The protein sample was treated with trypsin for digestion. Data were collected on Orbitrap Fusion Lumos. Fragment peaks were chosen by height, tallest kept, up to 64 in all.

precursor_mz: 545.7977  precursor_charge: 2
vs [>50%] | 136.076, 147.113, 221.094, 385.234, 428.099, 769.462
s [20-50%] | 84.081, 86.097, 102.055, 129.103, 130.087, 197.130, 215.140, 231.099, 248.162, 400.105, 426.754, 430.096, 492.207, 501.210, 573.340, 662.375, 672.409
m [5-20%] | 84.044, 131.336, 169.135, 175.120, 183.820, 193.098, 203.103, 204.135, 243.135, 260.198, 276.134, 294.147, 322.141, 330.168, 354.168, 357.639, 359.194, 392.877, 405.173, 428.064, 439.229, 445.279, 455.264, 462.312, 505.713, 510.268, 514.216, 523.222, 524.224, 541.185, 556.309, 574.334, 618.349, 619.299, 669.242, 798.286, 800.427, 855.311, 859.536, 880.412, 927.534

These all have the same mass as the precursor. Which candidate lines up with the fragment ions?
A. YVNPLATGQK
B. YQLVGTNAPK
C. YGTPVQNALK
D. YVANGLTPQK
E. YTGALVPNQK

C
Per candidate, the matched b and y ions number 2 for A, 2 for B, 10 for C, 2 for D and 5 for E.

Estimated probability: 99%
What each peak is: 84.044 [immonium Q-NH3], 84.081 [immonium K-NH3], 86.097 [immonium L/I], 129.103 [y1-H2O], 130.087 [y1-NH3], 136.076 [immonium Y], 147.113 [y1], 169.135 [int PV-CO], 193.098 [a2], 197.130 [int PV], 221.094 [b2], 260.198 [y2], 294.147 [a3], 322.141 [b3], 385.234 [y7^2+], 426.754 [y8-H2O^2+], 445.279 [y4], 455.264 [y9-H2O^2+], 510.268 [int PVQNA], 556.309 [y5-NH3], 573.340 [y5], 672.409 [y6], 769.462 [y7], 927.534 [y9]